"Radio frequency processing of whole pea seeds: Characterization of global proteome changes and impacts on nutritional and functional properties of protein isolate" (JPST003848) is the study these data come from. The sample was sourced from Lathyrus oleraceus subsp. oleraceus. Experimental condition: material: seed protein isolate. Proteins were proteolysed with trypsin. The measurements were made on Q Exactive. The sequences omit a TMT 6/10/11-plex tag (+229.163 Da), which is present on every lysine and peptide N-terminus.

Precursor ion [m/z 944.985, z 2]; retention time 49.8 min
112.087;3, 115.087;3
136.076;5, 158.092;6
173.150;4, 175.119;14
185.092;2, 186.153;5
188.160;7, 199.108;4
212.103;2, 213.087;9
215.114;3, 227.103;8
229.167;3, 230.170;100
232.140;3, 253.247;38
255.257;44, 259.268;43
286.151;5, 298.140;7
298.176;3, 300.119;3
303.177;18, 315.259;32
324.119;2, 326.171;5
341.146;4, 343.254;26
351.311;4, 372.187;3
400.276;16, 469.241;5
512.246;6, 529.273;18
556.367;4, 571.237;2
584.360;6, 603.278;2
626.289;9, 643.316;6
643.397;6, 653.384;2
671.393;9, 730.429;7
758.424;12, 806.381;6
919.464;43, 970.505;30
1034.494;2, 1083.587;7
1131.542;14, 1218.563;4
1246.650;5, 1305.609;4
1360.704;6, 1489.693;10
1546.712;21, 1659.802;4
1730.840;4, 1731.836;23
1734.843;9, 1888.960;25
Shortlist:
* IGPSSSPDIYNPEAGR (high)
PTMs: only the fixed ones; Intensity explained: 72%; Bond coverage: 13 of 15; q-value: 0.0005; Specificity: one end was not made by the enzyme; Residues whose order the peaks leave open: P3-S4, P12-E13
Annotation: y1+ +R (175.119); y2+ +G (232.140); y3+ +A (303.177); y5+ +PE (529.273); y6+ +N (643.316); y7+ +Y (806.381); y8+ +I (919.464); y9+ +D (1034.494); y10+ +P (1131.542); y12+ +SS (1305.609); y14+ +PS (1489.693); y15+ +G (1546.712); b1+ +I (343.254); b2+ +G (400.276); b4+ +PS (584.360); b5+ +S (671.393); b6+ +S (758.424); b8+ +PD (970.505); b9+ +I (1083.587); b10+ +Y (1246.650); b11+ +N (1360.704); y1-NH3+ (158.092); y2-NH3+ (215.114); y3-NH3+ (286.151); y5-NH3+ (512.246); y6-NH3+ (626.289); b5-H2O+ (653.384); a1+ (315.259); a4+ (556.367); a5+ (643.397); a6+ (730.429); prec+ (1888.960); internal PS (185.092); internal PE-CO (199.108); internal NP (212.103); internal PD (213.087); internal PE (227.103); internal PEA (298.140); internal SPD (300.119); internal PDI (326.171); internal NPE (341.146); internal PSSSPD (571.237); internal PDIYN (603.278); immonium R-NH3 (112.087); immonium Y (136.076); cleaved tag (230.170)